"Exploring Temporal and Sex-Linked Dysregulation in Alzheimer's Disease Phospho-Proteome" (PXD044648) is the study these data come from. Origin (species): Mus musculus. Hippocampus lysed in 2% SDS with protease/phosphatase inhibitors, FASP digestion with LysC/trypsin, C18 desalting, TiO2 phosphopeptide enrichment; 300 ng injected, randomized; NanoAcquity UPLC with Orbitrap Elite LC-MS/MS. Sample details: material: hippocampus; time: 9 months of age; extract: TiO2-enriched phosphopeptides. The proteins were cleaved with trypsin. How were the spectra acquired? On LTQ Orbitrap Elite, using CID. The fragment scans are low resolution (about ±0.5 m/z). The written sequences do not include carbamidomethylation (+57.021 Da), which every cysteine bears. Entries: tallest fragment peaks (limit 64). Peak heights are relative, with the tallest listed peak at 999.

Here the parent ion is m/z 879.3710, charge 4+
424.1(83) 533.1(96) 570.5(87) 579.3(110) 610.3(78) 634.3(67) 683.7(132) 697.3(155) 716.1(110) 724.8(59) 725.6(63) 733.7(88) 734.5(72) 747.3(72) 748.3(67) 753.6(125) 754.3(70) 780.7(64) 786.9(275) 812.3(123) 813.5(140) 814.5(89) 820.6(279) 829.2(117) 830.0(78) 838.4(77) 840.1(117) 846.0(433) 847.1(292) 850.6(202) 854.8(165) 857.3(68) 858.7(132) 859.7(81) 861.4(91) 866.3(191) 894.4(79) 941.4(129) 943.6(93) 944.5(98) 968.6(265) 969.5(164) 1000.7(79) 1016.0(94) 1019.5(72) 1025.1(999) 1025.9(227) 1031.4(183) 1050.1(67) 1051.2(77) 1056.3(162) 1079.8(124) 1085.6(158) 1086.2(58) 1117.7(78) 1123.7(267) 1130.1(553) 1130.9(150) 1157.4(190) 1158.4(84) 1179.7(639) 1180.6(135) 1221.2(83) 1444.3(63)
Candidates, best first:
1) HSAESSTSEDNS[Phospho]PEHPYLPLVTDEDSWYNK (highly likely)
Modifications: phosphorylation on S12
Share of listed intensity explained: 54%
Bond coverage: 14 of 29
Organism: Mus musculus
Order not shown by the fragments: H1-D10, N11-Y17
Peak identities: y3 (424.1); y9++ (579.3); y4 (610.3); y5 (697.3); b19+++ (716.1); y12++ (733.7); b21+++ (786.9); y6 (812.3); b22+++ (820.6); precursor-H3PO4++++ (854.8); b23+++ (858.7); y7 (941.4); b17++ (968.6); b18-H2O++ (1016.0); b18++ (1025.1); b10 (1031.4); y8 (1056.3); b28+++ (1085.6); b29+++ (1123.7); b20++ (1130.1); y9 (1157.4); y9 13C (1158.4); b21++ (1179.7); b22-H2O++ (1221.2)